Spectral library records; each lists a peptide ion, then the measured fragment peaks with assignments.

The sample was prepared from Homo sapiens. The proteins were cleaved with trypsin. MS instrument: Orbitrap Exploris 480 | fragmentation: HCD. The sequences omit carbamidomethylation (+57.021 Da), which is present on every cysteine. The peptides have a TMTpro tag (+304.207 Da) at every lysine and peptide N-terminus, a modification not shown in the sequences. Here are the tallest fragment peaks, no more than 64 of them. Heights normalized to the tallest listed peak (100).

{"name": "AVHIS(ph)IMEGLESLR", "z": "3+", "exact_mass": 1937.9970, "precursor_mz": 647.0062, "mzs": [110.071, 120.081, 136.076, 158.093, 166.061, 175.119, 194.451, 277.686, 292.696, 306.693, 318.111, 350.967, 366.210, 375.235, 376.251, 380.224, 388.218, 397.247, 397.745, 406.750, 434.282, 440.290, 446.734, 447.325, 451.320, 454.289, 473.539, 474.318, 475.320, 499.314, 519.808, 533.319, 583.840, 584.385, 597.838, 612.379, 612.842, 614.348, 632.829, 659.536, 662.345, 663.339, 674.382, 683.858, 785.409, 795.365, 803.421, 840.453, 934.464, 1047.554, 1102.556, 1116.572, 1134.576, 1144.568, 1229.659, 1321.946, 1774.775, 1809.462], "intensities": [83, 12, 9, 5, 5, 16, 5, 4, 11, 42, 6, 5, 4, 9, 32, 5, 5, 6, 74, 4, 5, 37, 9, 9, 10, 19, 5, 9, 100, 4, 5, 9, 12, 7, 11, 40, 5, 12, 6, 4, 13, 5, 40, 6, 6, 5, 30, 5, 43, 17, 5, 43, 10, 20, 18, 5, 6, 4], "ann": ["imm H", "", "", "y1-NH3+", "", "y1+", "", "", "", "b3++", "internal MEG", "", "", "y3+", "b1+", "", "", "", "b5-H3PO4++", "", "", "", "b5++", "a2+", "", "b6-H3PO4++", "", "", "b2+", "", "b7-H3PO4++", "", "", "a3+", "", "b3+", "b9-H3PO4++", "precursor-H3PO4+++", "", "", "", "", "y6+", "y12-H3PO4++", "y7-H2O+", "", "y7+", "", "y8+", "y9+", "", "y10-H3PO4+", "", "", "y11-H3PO4+", "", "", ""]}
Match confidence: 0.99

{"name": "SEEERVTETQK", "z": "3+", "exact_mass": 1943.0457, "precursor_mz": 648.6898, "mzs": [110.071, 136.062, 138.055, 144.066, 167.082, 168.066, 173.461, 175.119, 204.087, 208.109, 230.170, 233.181, 305.215, 312.184, 323.225, 388.288, 392.247, 451.321, 453.193, 468.241, 497.634, 516.148, 521.290, 552.365, 568.352, 579.378, 592.326, 599.837, 600.351, 606.324, 632.817, 650.332, 679.356, 680.431, 680.879, 756.380, 758.741, 848.940, 857.958, 858.452, 870.446, 877.457, 883.948, 885.961, 892.464, 893.970, 894.468, 894.971, 908.974, 918.457, 1139.618, 1264.621, 1360.751, 1589.787, 1613.780, 1616.797, 1622.789, 1627.802, 1629.811, 1631.814, 1633.810, 1653.782, 1661.829, 1973.890], "intensities": [19, 7, 26, 10, 9, 11, 8, 8, 8, 14, 31, 9, 28, 15, 29, 14, 12, 57, 8, 10, 7, 7, 15, 7, 12, 8, 19, 8, 12, 9, 8, 27, 15, 12, 26, 20, 8, 10, 7, 10, 9, 8, 8, 17, 48, 41, 55, 100, 8, 14, 10, 8, 10, 8, 14, 13, 17, 10, 24, 25, 41, 10, 9, 8], "ann": ["", "", "", "", "", "", "", "", "", "", "", "", "whole tag", "", "", "", "b1+", "y1+", "", "b5++", "", "", "b2+", "", "", "y2+", "", "", "", "", "b8++", "b3+", "", "y3+", "", "", "", "", "", "", "", "", "", "", "", "", "", "", "", "b5-NH3+", "", "", "", "", "", "", "", "", "", "", "", "", "", ""]}
Match confidence: 0.99

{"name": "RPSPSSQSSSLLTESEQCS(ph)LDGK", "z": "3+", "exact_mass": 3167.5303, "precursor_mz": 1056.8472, "mzs": [110.071, 138.055, 168.066, 169.098, 175.119, 186.077, 204.086, 230.171, 232.177, 233.180, 305.215, 323.226, 388.289, 451.320, 461.316, 508.341, 566.306, 609.824, 623.368, 639.341, 644.334, 653.340, 695.885, 700.876, 709.881, 733.407, 736.452, 748.424, 752.431, 766.423, 794.943, 805.474, 807.942, 816.947, 872.463, 874.495, 881.468, 915.980, 924.984, 928.981, 949.990, 958.496, 965.505, 967.505, 980.507, 989.509, 1007.990, 1024.181, 1039.542, 1053.541, 1122.562, 1168.064, 1218.638, 1220.642, 1305.676, 1390.769, 1410.210, 1418.751, 1456.217, 1456.698, 1503.848, 1531.846, 1761.932, 1978.022], "intensities": [15, 34, 13, 8, 10, 12, 20, 13, 8, 8, 20, 8, 10, 32, 18, 100, 10, 20, 70, 15, 32, 78, 17, 28, 78, 9, 15, 10, 8, 58, 9, 23, 25, 23, 16, 40, 25, 10, 16, 10, 16, 75, 26, 33, 17, 15, 10, 11, 12, 25, 9, 8, 14, 9, 9, 11, 10, 22, 12, 10, 11, 14, 10, 8], "ann": ["", "", "", "", "", "", "", "", "", "", "whole tag", "", "", "y1+", "b1+", "y2+", "b8++", "b9++", "y3+", "", "b10-H2O++", "b10++", "", "b11-H2O++", "b11++", "", "y4+", "", "", "b12++", "", "y5-H3PO4+", "b13-H2O++", "b13++", "b14-H2O++", "", "b14++", "b15-H2O++", "b15++", "", "", "", "y6-H3PO4+", "", "b16-H2O++", "b16++", "", "", "", "b17++", "", "b19-H3PO4++", "b9+", "", "b10+", "a11+", "", "b11+", "", "", "a12+", "b12+", "b14+", ""]}
Match confidence: 0.99

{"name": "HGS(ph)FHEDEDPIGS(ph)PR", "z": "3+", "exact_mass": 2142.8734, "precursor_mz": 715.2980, "mzs": [110.071, 136.076, 175.119, 183.149, 230.170, 233.180, 255.145, 267.109, 272.172, 296.125, 305.214, 344.198, 358.196, 381.189, 398.214, 403.722, 412.727, 414.278, 421.733, 426.725, 435.730, 442.273, 451.320, 477.250, 491.246, 499.295, 511.299, 516.321, 539.755, 548.760, 557.767, 568.316, 590.340, 591.325, 599.282, 608.351, 613.281, 617.280, 626.206, 626.362, 643.975, 649.979, 655.983, 661.788, 670.794, 687.390, 706.331, 719.321, 723.379, 733.396, 753.833, 834.416, 852.424, 894.397, 896.912, 899.318, 967.449, 1065.429, 1078.478, 1096.489, 1180.448, 1233.554, 1340.587, 1506.656], "intensities": [51, 3, 15, 4, 4, 4, 3, 4, 48, 3, 7, 13, 5, 5, 10, 4, 44, 3, 3, 18, 3, 10, 5, 6, 14, 3, 3, 6, 3, 29, 3, 10, 3, 5, 4, 100, 12, 5, 6, 10, 5, 19, 6, 11, 42, 15, 7, 5, 9, 3, 3, 4, 11, 4, 3, 4, 17, 3, 6, 23, 5, 3, 3, 4], "ann": ["imm H", "", "y1+", "", "", "", "y2-NH3+", "internal HE", "y2+", "", "whole tag", "", "b4-H3PO4++", "", "y4-H3PO4+", "", "", "a1+", "", "b5-H3PO4++", "", "b1+", "", "", "b6-H3PO4++", "b2+", "y5-H3PO4+", "", "", "b7-H3PO4++", "", "b3-H3PO4+", "", "", "", "y6-H3PO4+", "b8-H3PO4++", "y11-H3PO4++", "", "", "", "", "", "", "b9-H3PO4++", "", "y6+", "b10-H3PO4++", "y7-H3PO4+", "", "", "", "y8-H3PO4+", "", "", "", "y9-H3PO4+", "y9+", "", "y10-H3PO4+", "", "y11-H3PO4+", "b9-H3PO4+", ""]}
Match confidence: 0.99

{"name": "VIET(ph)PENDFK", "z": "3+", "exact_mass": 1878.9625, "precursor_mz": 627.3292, "mzs": [110.071, 120.081, 153.102, 167.081, 181.097, 183.149, 184.072, 195.076, 199.108, 202.082, 209.092, 213.087, 227.103, 230.077, 230.170, 232.177, 233.180, 235.107, 264.134, 282.145, 287.159, 292.129, 305.214, 310.140, 341.145, 365.227, 370.124, 376.288, 388.288, 390.751, 399.756, 404.283, 413.753, 439.146, 451.320, 456.173, 464.277, 478.275, 483.208, 489.372, 517.367, 518.768, 535.296, 539.209, 584.299, 592.810, 598.236, 598.388, 618.414, 646.409, 685.460, 695.405, 711.436, 713.415, 723.402, 729.446, 810.431, 827.457, 921.465, 938.491, 939.482, 955.545, 956.500, 967.476], "intensities": [5, 23, 9, 6, 11, 3, 3, 4, 14, 4, 3, 4, 18, 8, 10, 4, 5, 3, 15, 4, 7, 6, 19, 10, 6, 4, 6, 18, 9, 8, 41, 100, 11, 3, 88, 8, 4, 7, 3, 6, 82, 5, 5, 3, 4, 5, 7, 59, 7, 48, 5, 3, 7, 26, 4, 79, 6, 23, 4, 7, 9, 3, 5, 3], "ann": ["", "imm F", "", "", "", "", "", "", "internal PE-CO", "internal ND-CO", "internal PE-H2O", "", "internal PE", "internal ND", "", "", "", "", "", "", "", "", "whole tag", "", "internal PEN", "", "", "a1+", "", "", "", "b1+", "", "", "y1+", "internal PEND", "", "", "", "a2+", "b2+", "y6-NH3++", "", "", "", "", "", "y2+", "a3+", "b3+", "", "y3-H2O+", "", "y3+", "", "b4-H3PO4+", "y4-NH3+", "y4+", "", "y5-H2O+", "y5-NH3+", "b6-H3PO4+", "y5+", ""]}
Match confidence: 0.99